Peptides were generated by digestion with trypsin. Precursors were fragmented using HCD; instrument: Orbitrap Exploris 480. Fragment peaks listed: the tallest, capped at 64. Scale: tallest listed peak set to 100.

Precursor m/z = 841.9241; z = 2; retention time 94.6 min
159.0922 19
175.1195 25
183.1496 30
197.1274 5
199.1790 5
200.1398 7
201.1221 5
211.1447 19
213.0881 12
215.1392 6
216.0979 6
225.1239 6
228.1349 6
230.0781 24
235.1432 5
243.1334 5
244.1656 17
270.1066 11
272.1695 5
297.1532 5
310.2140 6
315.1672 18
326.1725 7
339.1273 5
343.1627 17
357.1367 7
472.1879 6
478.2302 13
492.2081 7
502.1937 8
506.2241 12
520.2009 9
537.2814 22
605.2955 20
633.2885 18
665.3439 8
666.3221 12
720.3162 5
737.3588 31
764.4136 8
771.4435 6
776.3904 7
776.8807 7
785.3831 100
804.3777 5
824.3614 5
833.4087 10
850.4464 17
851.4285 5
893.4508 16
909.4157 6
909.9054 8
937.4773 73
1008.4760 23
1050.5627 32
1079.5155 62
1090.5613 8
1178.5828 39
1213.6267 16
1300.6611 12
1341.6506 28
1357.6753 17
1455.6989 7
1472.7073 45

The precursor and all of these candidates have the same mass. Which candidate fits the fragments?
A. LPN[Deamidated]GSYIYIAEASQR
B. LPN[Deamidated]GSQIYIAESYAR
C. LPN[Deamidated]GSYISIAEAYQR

Choose C, LPN[Deamidated]GSYISIAEAYQR. Looking at matched b and y ions, we get 11 for A, 8 for B and 16 for C.

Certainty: near certain, 99%
Identified fragments: 175.1195 [y1+] | 537.2814 [y4+] | 666.3221 [y5+] | 737.3588 [y6+] | 850.4464 [y7+] | 937.4773 [y8+] | 1050.5627 [y9+] | 1213.6267 [y10+] | 1300.6611 [y11+] | 1357.6753 [y12+] | 1472.7073 [y13+] | 785.3831 [y14++] | 211.1447 [b2+] | 326.1725 [b3+] | 633.2885 [b6+] | 833.4087 [b8+] | 183.1496 [a2+] | 605.2955 [a6+] | 201.1221 [int(IS)] | 213.0881 [int(PN[Deamidated])] | 492.2081 [int(EAYQ)]